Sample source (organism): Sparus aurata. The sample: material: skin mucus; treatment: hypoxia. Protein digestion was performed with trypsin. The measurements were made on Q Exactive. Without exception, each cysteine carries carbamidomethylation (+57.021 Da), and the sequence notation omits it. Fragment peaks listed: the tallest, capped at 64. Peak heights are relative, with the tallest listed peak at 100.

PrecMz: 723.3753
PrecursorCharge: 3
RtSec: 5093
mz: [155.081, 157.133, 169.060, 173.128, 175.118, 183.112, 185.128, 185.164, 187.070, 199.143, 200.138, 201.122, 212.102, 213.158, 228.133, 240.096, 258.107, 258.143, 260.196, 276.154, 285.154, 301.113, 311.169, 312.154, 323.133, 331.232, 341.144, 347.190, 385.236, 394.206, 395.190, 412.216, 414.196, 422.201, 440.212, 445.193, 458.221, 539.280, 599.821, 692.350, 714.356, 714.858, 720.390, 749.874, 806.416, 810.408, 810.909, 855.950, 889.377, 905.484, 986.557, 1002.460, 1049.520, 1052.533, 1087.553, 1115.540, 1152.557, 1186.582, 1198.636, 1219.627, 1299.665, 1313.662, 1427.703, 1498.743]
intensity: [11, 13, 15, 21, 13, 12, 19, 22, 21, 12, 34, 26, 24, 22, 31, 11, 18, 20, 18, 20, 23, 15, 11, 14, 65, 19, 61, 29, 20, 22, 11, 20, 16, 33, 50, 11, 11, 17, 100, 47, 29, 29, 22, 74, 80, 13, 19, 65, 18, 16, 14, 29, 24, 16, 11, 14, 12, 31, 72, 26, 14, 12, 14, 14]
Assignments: 276.154: y2 +EK; 347.190: y3 +A; 986.557: y9; 1198.636: y11 +PD; 599.821: y11++; 1313.662: y12 +D; 1427.703: y13 +N; 714.356: y13++; 1498.743: y14 +A; 749.874: y14++; 806.416: y15++ +L; 855.950: y16++ +V; 905.484: y17++ +V; 187.070: b2 +EG; 258.107: b3 +A; 458.221: b5 +TV; 258.143: y2-H2O; 169.060: b2-H2O; 240.096: b3-H2O; 341.144: b4-H2O; 440.212: b5-H2O; 539.280: b6-H2O; 1049.520: b11-H2O; 810.408: b16-H2O++; 157.133: LA-CO internal; 173.128: TV-CO internal; 183.112: TV-H2O internal; 185.128: LA internal; 185.164: VL-CO internal; 199.143: VV internal; 201.122: TV internal; 213.158: VL internal; 301.113: AND internal; 414.196: LAND internal; 714.858: y13++ iso1; 810.909: b16-H2O++ iso1
Likeliest peptide: EGATVVLANDPDADRLAIAEK
Reliability: near certain
Chemical formula: C92H154N26O34
Error: -3.7 ppm
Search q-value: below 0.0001
From protein: Phosphoglucomutase 2 (PGM2, A0A671TY70)
Protein positions: 328-348
Neutral mass: 2167.104 Da